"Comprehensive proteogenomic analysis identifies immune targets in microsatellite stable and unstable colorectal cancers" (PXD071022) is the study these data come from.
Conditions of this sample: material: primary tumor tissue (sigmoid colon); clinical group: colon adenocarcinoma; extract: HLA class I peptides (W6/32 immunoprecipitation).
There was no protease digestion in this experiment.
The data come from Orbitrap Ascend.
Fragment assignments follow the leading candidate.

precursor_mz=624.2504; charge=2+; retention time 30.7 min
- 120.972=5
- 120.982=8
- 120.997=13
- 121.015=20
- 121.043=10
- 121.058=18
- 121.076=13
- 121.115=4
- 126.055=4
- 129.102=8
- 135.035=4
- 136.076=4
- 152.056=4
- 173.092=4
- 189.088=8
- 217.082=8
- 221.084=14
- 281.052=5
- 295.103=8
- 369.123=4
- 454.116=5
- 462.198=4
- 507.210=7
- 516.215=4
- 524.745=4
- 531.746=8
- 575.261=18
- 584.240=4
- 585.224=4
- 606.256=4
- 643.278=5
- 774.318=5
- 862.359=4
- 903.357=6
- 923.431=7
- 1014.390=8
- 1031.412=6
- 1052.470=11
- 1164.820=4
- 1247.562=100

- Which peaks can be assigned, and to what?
  y5 = 643.278, y6 = 774.318, y7 = 903.357, y8 = 1031.412, y8++ = 516.215, b2 = 217.082, b7 = 862.359, y8-NH3 = 1014.390, y8-H2O++ = 507.210, a2 = 189.088, imm. Y = 136.076

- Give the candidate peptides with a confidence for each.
  SEQEMKEM[+15.9949]GY - confident

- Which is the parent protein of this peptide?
  Butyrophilin subfamily 3 member A2 (BTN3A2, P78410), residues 286 to 295.